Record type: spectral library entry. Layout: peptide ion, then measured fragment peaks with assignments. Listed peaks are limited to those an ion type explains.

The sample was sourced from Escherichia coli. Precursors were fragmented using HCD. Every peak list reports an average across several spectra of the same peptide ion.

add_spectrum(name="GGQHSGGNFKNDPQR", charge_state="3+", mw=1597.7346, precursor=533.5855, moz=[101.072,110.072,115.051,120.081,175.119,225.098,352.173,380.168,383.204,400.231,515.258,600.261,610.294,629.302,678.825,695.286,757.396,825.330,842.356], rel=[8,24,6,18,24,8,8,7,6,100,10,8,9,34,7,13,10,5,11], annotation=["imm(Q)","imm(H)","b(2)","imm(F)","y(1)","b(3)-H2O","a(4)","b(4)","y(3)-NH3","y(3)","y(4)","b(12) 2+","y(11) 2+","y(5)","y(12) 2+","b(8)","y(6)","b(9)-NH3","b(9)"])
Probability correct: 0.99

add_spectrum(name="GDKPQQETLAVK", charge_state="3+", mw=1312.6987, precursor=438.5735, moz=[101.072,102.055,129.102,130.087,145.061,147.113,173.056,246.181,283.140,286.176,317.218,354.177,415.223,430.303,498.772,507.283,526.262,531.351,562.820,571.331,660.393,771.422], rel=[29,24,100,26,17,54,24,22,8,10,27,5,6,17,8,6,12,24,7,12,16,4], annotation=["imm(Q)","imm(E)","y(1)-H2O","y(1)-NH3","a(2)","y(1)","b(2)","y(2)","b(3)-H2O","internal TLA","y(3)","internal PQQ","internal ETLA","y(4)","y(9)-NH3 2+","y(9) 2+","b(5)","y(5)","y(10)-NH3 2+","y(10) 2+","y(6)","y(7)-NH3"])
Probability correct: 0.99